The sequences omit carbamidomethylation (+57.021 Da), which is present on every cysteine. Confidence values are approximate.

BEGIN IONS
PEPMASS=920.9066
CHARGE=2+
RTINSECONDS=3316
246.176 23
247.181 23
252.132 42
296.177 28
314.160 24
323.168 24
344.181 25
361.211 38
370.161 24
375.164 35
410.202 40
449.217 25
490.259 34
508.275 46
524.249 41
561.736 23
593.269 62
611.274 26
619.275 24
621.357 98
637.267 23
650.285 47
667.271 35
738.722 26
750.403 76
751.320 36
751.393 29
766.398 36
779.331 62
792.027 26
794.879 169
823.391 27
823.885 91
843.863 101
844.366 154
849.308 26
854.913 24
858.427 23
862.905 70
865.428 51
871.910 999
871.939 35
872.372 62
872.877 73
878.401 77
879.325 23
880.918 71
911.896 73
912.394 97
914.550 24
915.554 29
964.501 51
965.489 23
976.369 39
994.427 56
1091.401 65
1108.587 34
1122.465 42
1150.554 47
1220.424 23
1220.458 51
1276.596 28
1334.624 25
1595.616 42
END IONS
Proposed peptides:
1. PGPASGGS(+79.97)GEVDELFDVK [0.98]
Monoisotopic mass: 1839.7928 Da
Precursor mass error: +3.2 ppm
Share of listed intensity explained: 75%
Bonds covered: 14 of 17
Protein's organism: Homo sapiens
Measured neutral mass: 1839.799 Da
Termini: one end was not made by the enzyme
Residues the ladder does not order: G9-E10, V17-K18
Annotated peaks: 361.211 y3; 508.275 y4; 621.357 y5; 750.403 y6; 865.428 y7; 964.501 y8; 1150.554 y10; 843.863 y16(2+); 872.372 y17(2+); 252.132 b3; 323.168 b4; 410.202 b5; 524.249 b7; 976.369 b11; 1091.401 b12; 1220.458 b13; 1595.616 b16; 344.181 y3-NH3; 490.259 y4-H2O; 1276.596 y12-H3PO4; 751.320 y14-NH3(2+); 794.879 y16-H3PO4(2+); 823.391 y17-H3PO4(2+); 449.217 b6-H2O; 593.269 b8-H3PO4; 650.285 b9-H3PO4; 779.331 b10-H3PO4; 878.401 b11-H3PO4; 1122.465 b13-H3PO4; 871.910 p-H3PO4(2+); 911.896 p-H2O(2+); 912.394 p-NH3(2+); 844.366 y16(2+)+i; 872.877 y17(2+)+i

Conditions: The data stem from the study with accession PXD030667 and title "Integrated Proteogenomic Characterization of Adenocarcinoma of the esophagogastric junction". Organism of origin: Homo sapiens. The proteins underwent trypsin digestion. Run on autoflex.